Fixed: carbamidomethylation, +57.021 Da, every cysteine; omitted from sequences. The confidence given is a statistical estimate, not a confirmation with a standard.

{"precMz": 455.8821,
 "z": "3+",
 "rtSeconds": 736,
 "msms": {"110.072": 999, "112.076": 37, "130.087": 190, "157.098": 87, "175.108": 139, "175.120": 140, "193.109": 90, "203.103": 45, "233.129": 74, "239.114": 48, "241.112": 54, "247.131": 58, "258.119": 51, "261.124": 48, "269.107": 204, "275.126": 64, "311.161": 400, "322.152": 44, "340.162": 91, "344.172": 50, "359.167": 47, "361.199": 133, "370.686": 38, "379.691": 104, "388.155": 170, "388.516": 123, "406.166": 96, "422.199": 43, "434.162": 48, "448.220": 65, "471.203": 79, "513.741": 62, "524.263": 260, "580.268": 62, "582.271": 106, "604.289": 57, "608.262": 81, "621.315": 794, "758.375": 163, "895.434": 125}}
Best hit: TTHMHHPYWR
ID confidence: near certain, 99%
Other contenders: none in contention
Mods: none | Monoisotopic mass: 1364.6197 Da | Precursor mass error: +3.5 ppm | Intensity explained: 86% | Backbone bonds with an ion: 9 of 9 | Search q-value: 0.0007 | Organism: Candidatus Nitrospira | Measured neutral mass: 1364.624 Da
Labelled peaks:
110.072  imm H
175.108  a2
175.120  y1
203.103  b2
233.129  int. PY-CO
239.114  int. TH
241.112  int. HM-CO
247.131  int. HH-CO
261.124  int. PY
269.107  int. HM
275.126  int. HH
311.161  y4(2+)
322.152  b3-H2O
340.162  b3
344.172  y2-NH3
361.199  y2
379.691  y5(2+)
388.516  y8(3+)
406.166  int. HMH
422.199  y9(3+)
448.220  y6(2+)
471.203  b4
513.741  y7(2+)
524.263  y3
580.268  a5
582.271  y8(2+)
604.289  y4-NH3
608.262  b5
621.315  y4
758.375  y5
895.434  y6

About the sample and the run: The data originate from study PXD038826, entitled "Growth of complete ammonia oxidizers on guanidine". The sample analysed here came from Candidatus Nitrospira inopinata. Digestion protease: trypsin. For these measurements the instrument was Q Exactive HF and fragmentation was done by HCD.